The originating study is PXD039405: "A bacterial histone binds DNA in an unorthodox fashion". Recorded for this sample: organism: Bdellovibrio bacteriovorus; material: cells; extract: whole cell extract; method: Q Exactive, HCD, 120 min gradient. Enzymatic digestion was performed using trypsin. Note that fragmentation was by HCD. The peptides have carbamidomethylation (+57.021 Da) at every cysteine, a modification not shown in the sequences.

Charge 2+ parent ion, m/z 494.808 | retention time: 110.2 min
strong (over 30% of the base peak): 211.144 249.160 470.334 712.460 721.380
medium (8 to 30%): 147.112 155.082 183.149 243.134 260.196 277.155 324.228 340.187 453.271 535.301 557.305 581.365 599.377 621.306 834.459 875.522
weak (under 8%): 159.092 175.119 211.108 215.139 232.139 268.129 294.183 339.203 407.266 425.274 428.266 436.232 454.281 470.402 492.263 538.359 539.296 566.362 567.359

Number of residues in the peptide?
A total of 8 residues.

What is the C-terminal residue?
It is lysine (K).

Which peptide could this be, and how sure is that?
1. LYLEPLIK, probability 99%

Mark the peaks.
y4 at 470.334, a2 at 249.160, y6 at 712.460, int. PL at 211.144, y7 at 875.522, b2 at 277.155, y2 at 260.196, y5 at 599.377, int. PL-CO at 183.149, int. PLI at 324.228, int. LE at 243.134, y1 at 147.112, int. LEPL at 453.271, y5-H2O at 581.365, int. LEP at 340.187, int. LE-CO at 215.139

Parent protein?
Uncharacterized protein (B9G79_06790, A0A1Z3N781, Bdellovibrio bacteriovorus), residues 193 to 200.